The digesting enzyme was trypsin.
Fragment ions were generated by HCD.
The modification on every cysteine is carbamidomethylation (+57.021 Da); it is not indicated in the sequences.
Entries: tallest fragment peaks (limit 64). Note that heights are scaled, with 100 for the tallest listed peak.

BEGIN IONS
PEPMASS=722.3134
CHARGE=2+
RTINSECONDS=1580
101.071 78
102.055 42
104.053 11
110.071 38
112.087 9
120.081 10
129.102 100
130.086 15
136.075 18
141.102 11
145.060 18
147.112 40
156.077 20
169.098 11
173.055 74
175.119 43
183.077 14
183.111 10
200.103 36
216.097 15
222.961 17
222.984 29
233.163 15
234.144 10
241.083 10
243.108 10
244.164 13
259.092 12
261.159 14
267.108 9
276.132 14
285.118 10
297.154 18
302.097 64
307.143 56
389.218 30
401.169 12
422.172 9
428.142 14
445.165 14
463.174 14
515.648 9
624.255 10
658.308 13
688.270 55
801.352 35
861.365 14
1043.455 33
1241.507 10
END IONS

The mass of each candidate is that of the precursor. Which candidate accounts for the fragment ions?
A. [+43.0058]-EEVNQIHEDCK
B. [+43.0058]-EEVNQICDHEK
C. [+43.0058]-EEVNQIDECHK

Option A.

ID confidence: almost certain, 99%
Peak assignments:
101.071: Imm-Q
102.055: Imm-E
110.071: Imm-H
129.102: y1-18
130.086: y1-17
145.060: a1
147.112: y1
173.055: b1
302.097: b2
307.143: y2
401.169: b3
422.172: y3
688.270: y5
801.352: y6
1043.455: y8